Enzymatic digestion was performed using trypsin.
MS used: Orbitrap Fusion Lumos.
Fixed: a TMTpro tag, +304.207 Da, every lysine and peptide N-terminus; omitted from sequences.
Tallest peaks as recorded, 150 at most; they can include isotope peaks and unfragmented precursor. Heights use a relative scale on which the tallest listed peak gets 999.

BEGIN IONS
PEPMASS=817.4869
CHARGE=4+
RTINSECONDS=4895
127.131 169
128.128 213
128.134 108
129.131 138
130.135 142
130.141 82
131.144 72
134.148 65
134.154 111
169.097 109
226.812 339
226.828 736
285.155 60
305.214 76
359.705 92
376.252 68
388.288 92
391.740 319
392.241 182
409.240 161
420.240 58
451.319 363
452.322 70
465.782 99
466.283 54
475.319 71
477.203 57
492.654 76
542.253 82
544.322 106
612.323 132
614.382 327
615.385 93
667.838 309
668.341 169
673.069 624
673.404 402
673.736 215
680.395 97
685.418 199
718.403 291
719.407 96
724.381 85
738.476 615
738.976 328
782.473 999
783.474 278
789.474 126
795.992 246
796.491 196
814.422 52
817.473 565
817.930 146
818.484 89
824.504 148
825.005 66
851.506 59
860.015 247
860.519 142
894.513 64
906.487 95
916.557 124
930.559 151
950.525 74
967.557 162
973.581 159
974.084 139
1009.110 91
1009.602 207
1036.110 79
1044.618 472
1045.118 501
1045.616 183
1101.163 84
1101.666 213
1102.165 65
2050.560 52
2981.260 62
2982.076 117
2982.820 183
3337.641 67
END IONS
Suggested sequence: AVQDVILKN(deam)GALNAAIVGQPAYK (0.99)
PTMs: deamidation on N9 | Chemical formula: C130[13C]21H251N31[15N]6O41 | Monoisotopic mass: 3265.9220 Da | Mass error: -1.1 ppm | Intensity explained: 61% | Backbone bonds with an ion: 18 of 22 | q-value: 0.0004 | Precursor neutral mass: 3265.918 Da | Stretches of unproven order: Q3-D4, V5-I6, L7-K8, G18-Q19
Peak labels:
  127.13 reporter
  128.13 reporter
  128.13 reporter
  129.13 reporter
  130.14 reporter
  130.14 reporter
  131.14 reporter
  134.15 reporter
  134.15 reporter
  169.10 internal PA
  285.16 internal VGQ
  305.21 cleaved tag
  376.25 b1+
  391.74 y4++
  392.24 y4++ isotope
  451.32 y1+
  452.32 y1+ isotope
  475.32 b2+
  614.38 y2+
  615.39 y2+ isotope
  685.42 y3+
  718.40 b4+
  719.41 b4+ isotope
  738.48 b8++
  738.98 b8++ isotope
  782.47 y4+
  783.47 y4+ isotope
  795.99 b9++
  796.49 b9++ isotope
  824.50 b10++
  825.01 b10++ isotope
  851.51 b11-NH3++
  860.02 b11++
  860.52 b11++ isotope
  916.56 b12++
  930.56 b6+
  950.53 y6-NH3+
  967.56 y6+
  973.58 b13++
  974.08 b13++ isotope
  1009.11 b14++
  1036.11 b15-NH3++
  1044.62 b15++
  1045.12 b15++ isotope
  1045.62 b15++ 2nd isotope
  1101.16 b16++
  1101.67 b16++ isotope
  1102.17 b16++ 2nd isotope